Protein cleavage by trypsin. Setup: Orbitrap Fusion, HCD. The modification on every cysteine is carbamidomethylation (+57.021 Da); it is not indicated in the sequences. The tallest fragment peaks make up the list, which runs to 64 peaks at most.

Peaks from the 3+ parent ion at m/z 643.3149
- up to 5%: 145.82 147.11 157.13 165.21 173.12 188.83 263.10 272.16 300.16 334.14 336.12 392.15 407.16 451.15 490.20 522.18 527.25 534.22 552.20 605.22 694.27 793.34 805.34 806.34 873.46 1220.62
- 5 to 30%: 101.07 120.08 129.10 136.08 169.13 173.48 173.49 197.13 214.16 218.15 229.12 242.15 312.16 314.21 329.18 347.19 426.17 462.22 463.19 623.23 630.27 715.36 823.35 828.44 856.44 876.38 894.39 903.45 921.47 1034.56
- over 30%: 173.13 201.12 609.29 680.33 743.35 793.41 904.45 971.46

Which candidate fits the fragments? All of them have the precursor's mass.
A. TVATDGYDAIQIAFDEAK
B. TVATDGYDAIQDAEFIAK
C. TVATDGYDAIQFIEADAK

Candidate A: TVATDGYDAIQIAFDEAK. Number of matched b and y ions: 14 for A, 10 for B and 10 for C.

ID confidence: 99%
Fragment annotation:
147.11,y1
218.15,y2
347.19,y3
462.22,y4
609.29,y5
680.33,y6
793.41,y7
921.47,y8
1034.56,y9
1220.62,y11
201.12,b2
272.16,b3
823.35,b8
894.39,b9
129.10,y1-H2O
329.18,y3-H2O
903.45,y8-H2O
904.45,y8-NH3
527.25,b6-H2O
805.34,b8-H2O
876.38,b9-H2O
173.13,a2
214.16,int. IQ-CO
242.15,int. IQ
263.10,int. FD
300.16,int. DAI
334.14,int. AFD
336.12,int. DGY
392.15,int. FDE
407.16,int. GYDA
451.15,int. DGYD
463.19,int. AFDE
101.07,imm. Q
120.08,imm. F
136.08,imm. Y
806.34,b8-H2O iso1